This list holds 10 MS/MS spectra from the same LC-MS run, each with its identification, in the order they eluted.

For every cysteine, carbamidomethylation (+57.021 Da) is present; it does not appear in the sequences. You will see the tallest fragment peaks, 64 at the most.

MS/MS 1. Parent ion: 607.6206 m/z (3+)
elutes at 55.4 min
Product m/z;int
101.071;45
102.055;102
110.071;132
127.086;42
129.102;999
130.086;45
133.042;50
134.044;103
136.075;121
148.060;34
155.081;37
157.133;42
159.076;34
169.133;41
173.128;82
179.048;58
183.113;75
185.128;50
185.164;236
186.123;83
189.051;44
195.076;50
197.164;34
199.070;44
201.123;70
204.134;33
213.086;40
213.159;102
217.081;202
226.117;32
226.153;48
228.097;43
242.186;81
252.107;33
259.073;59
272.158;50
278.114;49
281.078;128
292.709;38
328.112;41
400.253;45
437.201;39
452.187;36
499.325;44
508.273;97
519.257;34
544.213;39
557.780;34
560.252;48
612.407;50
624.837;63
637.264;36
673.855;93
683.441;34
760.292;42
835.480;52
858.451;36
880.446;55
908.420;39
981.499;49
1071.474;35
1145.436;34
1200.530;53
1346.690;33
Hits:
  VLKSAIANAEHNYEM(+15.99)D (prob. 90%)
PTMs: oxidation on M15; Explained intensity: 31%; Cleavages seen: 7 of 15; Species: Bacillus subtilis; Precursor neutral mass: 1819.840 Da; Order taken from the database: V1-L2, K3-A5, N8-N12, Y13-E14
Assignments: 102.055 immonium E | 110.071 immonium H | 134.044 y1 | 136.075 immonium Y | 185.164 a2 | 213.159 b2 | 217.081 y2-CH4SO | 272.158 int SAI | 281.078 y2 | 400.253 int LKSA | 452.187 int NAEH | 499.325 b5 | 544.213 int EHNY | 612.407 b6 | 624.837 b12^2 | 683.441 b7

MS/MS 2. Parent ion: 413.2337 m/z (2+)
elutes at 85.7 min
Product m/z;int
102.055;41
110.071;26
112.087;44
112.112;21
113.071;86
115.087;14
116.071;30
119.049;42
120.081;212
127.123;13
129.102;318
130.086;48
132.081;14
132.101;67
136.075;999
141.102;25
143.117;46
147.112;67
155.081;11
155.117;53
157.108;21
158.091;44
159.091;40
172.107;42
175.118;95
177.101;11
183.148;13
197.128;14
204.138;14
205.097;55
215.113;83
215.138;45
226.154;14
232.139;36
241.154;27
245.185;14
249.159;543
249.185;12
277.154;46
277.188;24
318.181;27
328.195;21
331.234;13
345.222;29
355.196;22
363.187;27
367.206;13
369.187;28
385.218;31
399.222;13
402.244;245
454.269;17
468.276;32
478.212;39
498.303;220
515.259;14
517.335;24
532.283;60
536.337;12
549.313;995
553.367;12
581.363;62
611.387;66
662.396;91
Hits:
  YIFGIGR (prob. 99%)
PTMs: none; Explained intensity: 67%; Cleavages seen: 6 of 6; Species: Bacillus subtilis; Precursor neutral mass: 824.453 Da; Order taken from the database: none
Assignments: 112.087 immonium R-NH3 | 120.081 immonium F | 136.075 immonium Y | 157.108 y1-H2O | 158.091 y1-NH3 | 175.118 y1 | 177.101 int FG-CO | 205.097 int FG | 215.113 y2-NH3 | 232.139 y2 | 249.159 a2 | 277.154 b2 | 318.181 int IFG | 328.195 y3-NH3 | 345.222 y3 | 385.218 y4-NH3 | 402.244 y4 | 532.283 y5-NH3 | 549.313 y5 | 662.396 y6

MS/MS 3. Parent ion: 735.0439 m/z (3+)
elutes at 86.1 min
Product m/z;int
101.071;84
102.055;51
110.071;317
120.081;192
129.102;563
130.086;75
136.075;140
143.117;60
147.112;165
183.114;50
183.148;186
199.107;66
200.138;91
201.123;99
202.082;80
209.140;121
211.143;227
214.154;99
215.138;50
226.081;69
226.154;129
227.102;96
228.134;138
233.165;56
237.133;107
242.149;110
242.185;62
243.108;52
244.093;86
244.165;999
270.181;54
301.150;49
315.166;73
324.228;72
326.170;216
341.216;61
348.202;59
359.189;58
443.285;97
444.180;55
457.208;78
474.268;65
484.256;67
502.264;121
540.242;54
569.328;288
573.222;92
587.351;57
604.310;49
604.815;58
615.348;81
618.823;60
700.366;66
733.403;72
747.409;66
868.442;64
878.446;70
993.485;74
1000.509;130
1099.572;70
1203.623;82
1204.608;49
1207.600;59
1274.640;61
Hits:
  GGISNQEAPIHVSNVMPLDPK (prob. 99%)
PTMs: none; Explained intensity: 52%; Cleavages seen: 10 of 20; Species: Bacillus subtilis; Precursor neutral mass: 2202.110 Da; Order taken from the database: G1-I3, N5-I10, S13-V15, P17-L18
Assignments: 101.071 immonium Q | 102.055 immonium E | 110.071 immonium H | 129.102 y1-H2O | 130.086 y1-NH3 | 147.112 y1 | 200.138 a3 | 226.154 y2-H2O | 228.134 b3 | 244.165 y2 | 301.150 int VSN | 315.166 b4 | 326.170 int PLD | 348.202 int PIH | 359.189 y3 | 457.208 int MPLD | 540.242 b6-NH3 | 569.328 y5 | 618.823 y11^2 | 700.366 y6 | 1000.509 y9 | 1099.572 y10

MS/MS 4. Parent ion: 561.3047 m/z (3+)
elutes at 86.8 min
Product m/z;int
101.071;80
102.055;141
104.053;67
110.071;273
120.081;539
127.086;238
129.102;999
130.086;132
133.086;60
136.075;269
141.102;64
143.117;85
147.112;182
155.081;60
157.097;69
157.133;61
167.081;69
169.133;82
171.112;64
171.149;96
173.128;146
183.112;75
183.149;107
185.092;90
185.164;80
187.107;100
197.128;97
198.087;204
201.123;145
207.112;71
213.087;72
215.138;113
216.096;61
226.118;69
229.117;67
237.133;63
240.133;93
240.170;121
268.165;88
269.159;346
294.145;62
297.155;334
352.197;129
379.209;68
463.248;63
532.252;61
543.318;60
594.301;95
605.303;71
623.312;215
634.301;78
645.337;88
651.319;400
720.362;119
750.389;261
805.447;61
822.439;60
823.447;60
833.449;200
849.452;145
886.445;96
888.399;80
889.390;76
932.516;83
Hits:
  TLHVGDPIVVGNTFGR (prob. 99%)
PTMs: none; Explained intensity: 32%; Cleavages seen: 9 of 15; Species: Bacillus subtilis; Precursor neutral mass: 1680.892 Da; Order taken from the database: T1-L2, V4-D6, N12-T13, F14-R16
Assignments: 110.071 immonium H | 120.081 immonium F | 197.128 b2-H2O | 215.138 b2 | 352.197 b3 | 379.209 y3 | 594.301 y5 | 605.303 b6-H2O | 623.312 b6 | 651.319 y6 | 720.362 b7 | 750.389 y7 | 833.449 b8 | 849.452 y8 | 932.516 b9

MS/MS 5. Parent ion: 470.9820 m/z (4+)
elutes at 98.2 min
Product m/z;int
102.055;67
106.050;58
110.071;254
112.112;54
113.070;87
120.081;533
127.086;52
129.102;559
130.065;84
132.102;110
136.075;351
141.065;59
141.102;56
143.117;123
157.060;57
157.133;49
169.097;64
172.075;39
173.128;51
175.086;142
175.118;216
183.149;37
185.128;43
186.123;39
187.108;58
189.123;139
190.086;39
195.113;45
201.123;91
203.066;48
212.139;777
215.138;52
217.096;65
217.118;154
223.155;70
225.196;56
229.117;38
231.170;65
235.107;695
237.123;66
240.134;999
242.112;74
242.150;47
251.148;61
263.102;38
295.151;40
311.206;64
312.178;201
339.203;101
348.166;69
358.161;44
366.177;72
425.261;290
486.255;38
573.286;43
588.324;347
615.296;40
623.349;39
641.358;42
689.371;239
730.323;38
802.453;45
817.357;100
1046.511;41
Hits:
  DFSDEKIEDLTYLHR (prob. 99%)
PTMs: none; Explained intensity: 39%; Cleavages seen: 7 of 14; Species: Bacillus subtilis; Precursor neutral mass: 1879.899 Da; Order taken from the database: D1-F2, S3-D9
Assignments: 102.055 immonium E | 110.071 immonium H | 120.081 immonium F | 136.075 immonium Y | 175.118 y1 | 235.107 a2 | 263.102 b2 | 295.151 y2-NH3 | 312.178 y2 | 358.161 int IED | 425.261 y3 | 486.255 int DEKI | 588.324 y4 | 689.371 y5 | 802.453 y6

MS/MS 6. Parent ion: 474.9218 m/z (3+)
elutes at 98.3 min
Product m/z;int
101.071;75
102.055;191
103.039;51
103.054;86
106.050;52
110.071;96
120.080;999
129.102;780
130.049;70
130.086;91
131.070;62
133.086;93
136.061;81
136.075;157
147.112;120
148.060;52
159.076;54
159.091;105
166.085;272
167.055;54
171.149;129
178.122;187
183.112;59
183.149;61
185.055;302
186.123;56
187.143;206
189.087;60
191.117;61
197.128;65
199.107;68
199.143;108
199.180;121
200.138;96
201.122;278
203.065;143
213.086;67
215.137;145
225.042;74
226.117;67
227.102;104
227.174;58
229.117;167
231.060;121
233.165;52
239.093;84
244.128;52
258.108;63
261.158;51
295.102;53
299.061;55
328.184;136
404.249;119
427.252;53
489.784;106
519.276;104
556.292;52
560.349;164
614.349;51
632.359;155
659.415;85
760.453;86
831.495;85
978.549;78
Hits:
  DDTLFAKIDGTVK (prob. 99%)
PTMs: none; Explained intensity: 37%; Cleavages seen: 8 of 12; Species: Bacillus subtilis; Precursor neutral mass: 1421.744 Da; Order taken from the database: T3-L4, G10-V12
Assignments: 120.080 immonium F | 129.102 y1-H2O | 130.086 y1-NH3 | 147.112 y1 | 203.065 a2 | 231.060 b2 | 404.249 y4 | 489.784 y9^2 | 519.276 y5 | 614.349 y6-H2O | 632.359 y6 | 760.453 y7 | 831.495 y8

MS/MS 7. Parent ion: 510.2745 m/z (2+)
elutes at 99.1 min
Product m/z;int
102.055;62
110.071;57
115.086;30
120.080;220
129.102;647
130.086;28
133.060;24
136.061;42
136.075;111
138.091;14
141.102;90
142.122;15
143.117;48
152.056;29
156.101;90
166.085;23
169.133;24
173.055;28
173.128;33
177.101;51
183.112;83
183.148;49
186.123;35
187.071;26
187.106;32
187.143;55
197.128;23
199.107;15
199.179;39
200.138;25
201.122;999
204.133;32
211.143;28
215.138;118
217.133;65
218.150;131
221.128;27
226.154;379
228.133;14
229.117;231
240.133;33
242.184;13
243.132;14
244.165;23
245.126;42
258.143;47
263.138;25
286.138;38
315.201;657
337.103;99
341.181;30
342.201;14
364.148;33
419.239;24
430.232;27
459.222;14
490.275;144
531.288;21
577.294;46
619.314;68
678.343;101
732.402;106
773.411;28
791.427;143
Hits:
  DILTFDPKA (prob. 99%)
PTMs: none; Explained intensity: 56%; Cleavages seen: 6 of 8; Species: Bacillus subtilis; Precursor neutral mass: 1018.534 Da; Order taken from the database: D1-I2, K8-A9
Assignments: 120.080 immonium F | 187.143 int LT-CO | 197.128 int LT-H2O | 200.138 y2-H2O | 201.122 a2 | 215.138 int LT | 218.150 y2 | 226.154 int PK | 229.117 b2 | 315.201 y3 | 341.181 int DPK | 342.201 b3 | 364.148 int TFD | 430.232 y4 | 577.294 y5 | 678.343 y6 | 773.411 y7-H2O | 791.427 y7

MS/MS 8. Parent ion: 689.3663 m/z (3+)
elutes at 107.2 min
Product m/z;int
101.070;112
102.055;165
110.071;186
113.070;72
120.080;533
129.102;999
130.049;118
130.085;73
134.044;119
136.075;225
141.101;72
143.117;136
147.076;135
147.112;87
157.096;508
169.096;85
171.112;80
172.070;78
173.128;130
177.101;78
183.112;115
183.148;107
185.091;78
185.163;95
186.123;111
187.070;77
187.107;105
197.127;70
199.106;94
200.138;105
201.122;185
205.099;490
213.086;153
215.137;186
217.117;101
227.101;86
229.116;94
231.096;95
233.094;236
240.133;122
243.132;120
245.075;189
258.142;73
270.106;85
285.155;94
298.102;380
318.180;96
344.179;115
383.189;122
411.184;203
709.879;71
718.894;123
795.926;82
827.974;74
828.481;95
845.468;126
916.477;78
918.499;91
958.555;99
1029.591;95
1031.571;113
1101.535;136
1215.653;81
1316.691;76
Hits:
  TMLGFVTTDAAIEEKALQK (prob. 90%)
PTMs: none; Explained intensity: 35%; Cleavages seen: 7 of 18; Species: Bacillus subtilis; Precursor neutral mass: 2065.077 Da; Order taken from the database: T1-M2, L3-T7, D9-A10, E13-Q18
Assignments: 101.070 immonium Q | 102.055 immonium E | 120.080 immonium F | 129.102 y1-H2O | 130.085 y1-NH3 | 147.112 y1 | 205.099 a2 | 233.094 b2 | 258.142 y2-NH3 | 318.180 a3 | 845.468 y7 | 958.555 y8 | 1029.591 y9 | 1215.653 y11 | 1316.691 y12

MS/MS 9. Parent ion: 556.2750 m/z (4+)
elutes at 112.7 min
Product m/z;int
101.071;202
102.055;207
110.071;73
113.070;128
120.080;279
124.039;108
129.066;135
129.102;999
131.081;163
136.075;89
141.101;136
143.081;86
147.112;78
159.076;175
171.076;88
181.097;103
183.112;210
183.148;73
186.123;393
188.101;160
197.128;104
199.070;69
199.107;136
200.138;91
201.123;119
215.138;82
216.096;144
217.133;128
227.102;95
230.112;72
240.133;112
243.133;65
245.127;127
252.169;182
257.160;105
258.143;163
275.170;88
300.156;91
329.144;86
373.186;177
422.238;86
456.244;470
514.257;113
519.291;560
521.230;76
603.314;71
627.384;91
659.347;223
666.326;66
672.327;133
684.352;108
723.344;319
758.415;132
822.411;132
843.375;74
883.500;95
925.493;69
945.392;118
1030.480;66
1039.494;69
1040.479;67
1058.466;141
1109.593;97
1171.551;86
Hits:
  NTDEEARELLTQVGM(+15.99)PFQK (prob. 99%)
PTMs: oxidation on M15; Explained intensity: 50%; Cleavages seen: 11 of 18; Species: Bacillus subtilis; Precursor neutral mass: 2221.071 Da; Order taken from the database: N1-T2, D3-E8, T11-Q12
Assignments: 101.071 immonium Q | 102.055 immonium E | 120.080 immonium F | 129.102 y1-H2O | 147.112 y1 | 188.101 a2 | 199.070 b2-NH3 | 216.096 b2 | 257.160 y2-H2O | 258.143 y2-NH3 | 275.170 y2 | 373.186 int PFQ | 422.238 y3 | 519.291 y4 | 521.230 b9-NH3^2 | 659.347 y6-CH4SO | 666.326 y5 | 723.344 y6 | 758.415 y7-CH4SO | 822.411 y7 | 843.375 b15-H2O^2 | 945.392 b8 | 1030.480 a9 | 1058.466 b9 | 1171.551 b10

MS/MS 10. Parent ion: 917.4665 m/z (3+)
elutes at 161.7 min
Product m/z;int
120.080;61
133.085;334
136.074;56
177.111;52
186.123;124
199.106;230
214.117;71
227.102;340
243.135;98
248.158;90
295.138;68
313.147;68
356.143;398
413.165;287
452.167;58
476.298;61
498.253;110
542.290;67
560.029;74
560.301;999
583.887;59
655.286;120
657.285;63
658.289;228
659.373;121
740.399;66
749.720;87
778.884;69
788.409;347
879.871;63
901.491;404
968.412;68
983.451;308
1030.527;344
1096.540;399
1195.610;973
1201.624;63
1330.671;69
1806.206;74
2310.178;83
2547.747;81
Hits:
  NVGYSHPVEIVPEEGIEIEVPSQTK (prob. 90%)
PTMs: none; Explained intensity: 78%; Cleavages seen: 11 of 24; Species: Bacillus subtilis; Precursor neutral mass: 2749.378 Da; Order taken from the database: N1-V2, G3-H6, P7-E9, P12-I16, P21-Q23, T24-K25
Assignments: 136.074 immonium Y | 186.123 a2 | 199.106 int PE-CO | 214.117 b2 | 227.102 int PE | 248.158 y2 | 295.138 int PSQ-H2O | 313.147 int PSQ | 356.143 int PEE | 413.165 int PEEG | 542.290 y5-H2O | 560.301 y5 | 655.286 int PEEGIE | 658.289 b6 | 659.373 y6 | 788.409 y7 | 901.491 y8 | 983.451 b9 | 1030.527 y9 | 1096.540 b10 | 1195.610 b11

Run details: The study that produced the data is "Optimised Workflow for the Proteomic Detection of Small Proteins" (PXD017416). Species sampled: Bacillus subtilis subsp. subtilis str. 168. Sample conditions: strain: 168 trp+; material: cells (intracellular proteins); extract: Lys-C digest; method: Q Exactive, HCD. Peptides were fragmented with HCD.